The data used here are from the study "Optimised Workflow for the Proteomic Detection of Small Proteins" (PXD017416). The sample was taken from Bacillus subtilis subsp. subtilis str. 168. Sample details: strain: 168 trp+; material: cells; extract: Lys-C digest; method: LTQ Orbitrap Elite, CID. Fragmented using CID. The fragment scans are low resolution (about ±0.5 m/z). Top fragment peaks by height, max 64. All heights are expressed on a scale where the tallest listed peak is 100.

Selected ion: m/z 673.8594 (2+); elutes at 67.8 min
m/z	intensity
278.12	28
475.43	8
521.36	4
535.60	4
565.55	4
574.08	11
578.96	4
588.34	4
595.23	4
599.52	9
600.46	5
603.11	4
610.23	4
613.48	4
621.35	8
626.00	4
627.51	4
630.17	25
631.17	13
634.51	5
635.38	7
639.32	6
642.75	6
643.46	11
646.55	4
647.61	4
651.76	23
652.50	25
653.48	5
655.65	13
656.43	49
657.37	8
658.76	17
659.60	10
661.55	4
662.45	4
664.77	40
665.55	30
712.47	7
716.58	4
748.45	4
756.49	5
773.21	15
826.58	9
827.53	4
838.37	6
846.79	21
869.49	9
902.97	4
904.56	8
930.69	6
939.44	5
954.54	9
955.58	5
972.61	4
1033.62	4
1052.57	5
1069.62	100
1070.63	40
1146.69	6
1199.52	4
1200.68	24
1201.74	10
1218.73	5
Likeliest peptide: SLLERLNQDMK, very strong
Modifications: none | Chemical formula: C56H99N17O19S | Calculated mass: 1345.7024 Da | Share of listed intensity explained: 45% | Bond coverage: 9 of 10 | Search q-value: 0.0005 | Order taken from the database: S1-L2
Fragment annotation: 278.12 is y2; 521.36 is y4; 574.08 is y9++; 599.52 is b5; 635.38 is y5; 664.77 is parent-H2O++; 712.47 is b6; 748.45 is y6; 826.58 is b7; 827.53 is b7 isotope; 904.56 is y7; 954.54 is b8; 955.58 is b8 isotope; 1033.62 is y8; 1052.57 is b9-NH3; 1069.62 is b9; 1070.63 is b9 isotope; 1146.69 is y9; 1200.68 is b10; 1201.74 is b10 isotope